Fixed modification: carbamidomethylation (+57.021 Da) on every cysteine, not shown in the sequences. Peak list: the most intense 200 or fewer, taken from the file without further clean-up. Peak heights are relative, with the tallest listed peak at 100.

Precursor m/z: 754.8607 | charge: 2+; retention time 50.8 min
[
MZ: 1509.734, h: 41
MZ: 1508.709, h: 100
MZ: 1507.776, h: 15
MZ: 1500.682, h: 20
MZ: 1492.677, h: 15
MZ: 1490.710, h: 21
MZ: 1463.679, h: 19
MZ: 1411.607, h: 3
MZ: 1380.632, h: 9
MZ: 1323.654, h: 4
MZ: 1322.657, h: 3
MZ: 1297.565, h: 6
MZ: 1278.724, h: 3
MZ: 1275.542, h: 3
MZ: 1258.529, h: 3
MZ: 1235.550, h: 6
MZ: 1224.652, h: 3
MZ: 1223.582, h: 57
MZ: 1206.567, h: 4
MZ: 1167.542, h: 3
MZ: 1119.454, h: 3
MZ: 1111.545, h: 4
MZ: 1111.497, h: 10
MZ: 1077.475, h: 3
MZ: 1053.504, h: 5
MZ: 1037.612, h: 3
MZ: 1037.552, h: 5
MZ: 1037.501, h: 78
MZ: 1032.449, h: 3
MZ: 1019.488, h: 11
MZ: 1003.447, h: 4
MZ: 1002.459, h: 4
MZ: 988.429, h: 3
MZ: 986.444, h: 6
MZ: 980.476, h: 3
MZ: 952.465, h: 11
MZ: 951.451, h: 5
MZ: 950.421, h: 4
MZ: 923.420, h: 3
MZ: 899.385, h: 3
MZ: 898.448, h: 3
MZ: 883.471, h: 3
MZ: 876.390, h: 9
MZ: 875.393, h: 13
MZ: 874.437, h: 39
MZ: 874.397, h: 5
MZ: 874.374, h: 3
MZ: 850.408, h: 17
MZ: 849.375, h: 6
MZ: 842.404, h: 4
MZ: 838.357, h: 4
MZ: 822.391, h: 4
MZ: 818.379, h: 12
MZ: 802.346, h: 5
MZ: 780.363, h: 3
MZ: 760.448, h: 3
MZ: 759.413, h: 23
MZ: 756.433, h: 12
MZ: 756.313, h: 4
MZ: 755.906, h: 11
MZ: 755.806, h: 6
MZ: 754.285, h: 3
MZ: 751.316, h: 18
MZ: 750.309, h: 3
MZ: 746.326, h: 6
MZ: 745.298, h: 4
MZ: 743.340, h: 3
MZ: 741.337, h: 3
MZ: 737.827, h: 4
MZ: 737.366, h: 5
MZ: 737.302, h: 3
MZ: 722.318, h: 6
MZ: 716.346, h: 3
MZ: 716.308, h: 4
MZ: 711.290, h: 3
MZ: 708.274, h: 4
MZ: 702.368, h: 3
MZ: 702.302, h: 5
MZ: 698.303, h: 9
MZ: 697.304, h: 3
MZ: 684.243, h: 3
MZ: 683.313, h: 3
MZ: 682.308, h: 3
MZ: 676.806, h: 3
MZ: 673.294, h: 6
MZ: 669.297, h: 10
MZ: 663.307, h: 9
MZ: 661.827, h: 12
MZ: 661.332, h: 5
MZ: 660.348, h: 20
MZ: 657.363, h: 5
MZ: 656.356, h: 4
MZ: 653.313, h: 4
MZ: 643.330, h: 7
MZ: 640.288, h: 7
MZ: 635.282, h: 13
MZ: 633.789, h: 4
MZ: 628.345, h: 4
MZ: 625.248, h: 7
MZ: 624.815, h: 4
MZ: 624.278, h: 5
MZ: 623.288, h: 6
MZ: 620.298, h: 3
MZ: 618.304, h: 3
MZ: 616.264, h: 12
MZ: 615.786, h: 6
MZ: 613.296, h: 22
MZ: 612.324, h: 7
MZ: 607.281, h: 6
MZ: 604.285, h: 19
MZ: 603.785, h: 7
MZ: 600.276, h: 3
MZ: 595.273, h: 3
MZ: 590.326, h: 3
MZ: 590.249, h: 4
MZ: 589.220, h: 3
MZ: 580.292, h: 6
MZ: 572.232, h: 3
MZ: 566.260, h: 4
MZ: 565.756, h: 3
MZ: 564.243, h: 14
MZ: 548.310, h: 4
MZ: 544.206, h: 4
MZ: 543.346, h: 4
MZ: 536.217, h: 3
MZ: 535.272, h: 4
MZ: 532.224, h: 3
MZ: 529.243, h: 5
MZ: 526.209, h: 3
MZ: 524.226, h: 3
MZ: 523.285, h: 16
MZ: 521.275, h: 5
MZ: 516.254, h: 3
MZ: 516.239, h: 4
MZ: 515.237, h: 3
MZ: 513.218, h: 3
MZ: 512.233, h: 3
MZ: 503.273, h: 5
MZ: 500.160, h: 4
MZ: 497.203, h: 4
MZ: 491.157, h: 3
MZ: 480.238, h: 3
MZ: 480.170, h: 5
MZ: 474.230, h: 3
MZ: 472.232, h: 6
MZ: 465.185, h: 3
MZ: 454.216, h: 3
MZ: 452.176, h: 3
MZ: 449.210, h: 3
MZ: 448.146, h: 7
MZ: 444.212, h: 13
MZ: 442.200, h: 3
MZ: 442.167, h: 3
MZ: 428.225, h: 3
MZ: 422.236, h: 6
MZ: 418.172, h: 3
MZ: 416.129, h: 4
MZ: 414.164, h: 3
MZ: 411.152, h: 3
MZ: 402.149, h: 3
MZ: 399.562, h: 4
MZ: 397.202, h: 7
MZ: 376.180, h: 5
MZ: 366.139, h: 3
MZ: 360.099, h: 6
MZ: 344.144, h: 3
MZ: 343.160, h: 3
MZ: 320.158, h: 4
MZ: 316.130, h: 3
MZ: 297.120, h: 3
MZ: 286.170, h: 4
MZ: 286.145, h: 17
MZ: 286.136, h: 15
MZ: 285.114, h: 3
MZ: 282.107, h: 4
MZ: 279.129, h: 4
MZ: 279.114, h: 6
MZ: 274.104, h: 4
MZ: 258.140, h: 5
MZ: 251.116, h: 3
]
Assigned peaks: 422.236 y3; 523.285 y4; 660.348 y5; 759.413 y6; 874.437 y7; 1037.501 y8; 1223.582 y9; 1322.657 y10; 661.827 y10++; 286.136 b3; 635.282 b5; 750.309 b6; 849.375 b7; 986.444 b8; 1019.488 y8-H2O; 1206.567 y9-NH3; 603.785 y9-NH3++; 653.313 y10-NH3++; 673.294 b11-NH3++; 258.140 a3; 607.281 a5; 1508.709 prec; 564.243 int VWYD; 1323.654 y10 13C
Sequences that fit:
1. GEVWYDVHTFQK | secure, 99%
Modifications: none | Explained intensity: 34% | Cleavages seen: 8 of 11
Looks chimeric with: VDEDTTVQVDMMK, charge 2, m/z 755.84; its peaks: 344.144 b3; 623.288 y5; 850.408 y7; 1411.607 y12

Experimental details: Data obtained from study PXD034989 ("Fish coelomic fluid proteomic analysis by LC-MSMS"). Enzymatic digestion was performed using trypsin. The instrument in this experiment was timsTOF Pro.